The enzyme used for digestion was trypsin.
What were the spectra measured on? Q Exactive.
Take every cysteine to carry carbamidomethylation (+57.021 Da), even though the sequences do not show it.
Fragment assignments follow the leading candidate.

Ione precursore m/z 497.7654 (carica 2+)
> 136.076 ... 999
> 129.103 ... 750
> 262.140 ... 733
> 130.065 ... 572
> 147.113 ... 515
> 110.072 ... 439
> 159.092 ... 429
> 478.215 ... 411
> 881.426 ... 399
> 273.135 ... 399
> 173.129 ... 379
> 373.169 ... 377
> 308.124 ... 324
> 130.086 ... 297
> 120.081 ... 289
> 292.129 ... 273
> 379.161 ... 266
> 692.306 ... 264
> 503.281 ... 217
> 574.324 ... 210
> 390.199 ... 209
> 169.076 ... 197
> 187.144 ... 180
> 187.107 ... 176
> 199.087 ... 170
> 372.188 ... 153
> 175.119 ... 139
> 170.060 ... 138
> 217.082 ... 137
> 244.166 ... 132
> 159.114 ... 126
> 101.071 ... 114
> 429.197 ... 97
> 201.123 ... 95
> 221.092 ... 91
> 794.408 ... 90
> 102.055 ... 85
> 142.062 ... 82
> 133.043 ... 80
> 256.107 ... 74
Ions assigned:
136.076 imm. Y
129.103 y1-H2O
262.140 y2
147.113 y1
881.426 y8
173.129 a2
373.169 y3-NH3
308.124 internal SGY
130.086 y1-NH3
292.129 internal GYA
379.161 internal SGYA
503.281 y4
574.324 y5
390.199 y3
372.188 y3-H2O
101.071 imm. Q
201.123 b2
221.092 internal GY
794.408 y7
Candidate: ISGYALQDK (almost certain, 99%)
Molecular formula: C44H71N11O15; Calculated monoisotopic mass: 993.5131 Da; Error: +3.2 ppm; Backbone bonds with an ion: 7 of 8; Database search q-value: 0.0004; Precursor neutral mass: 993.516 Da; Residues whose order the peaks leave open: G3-Y4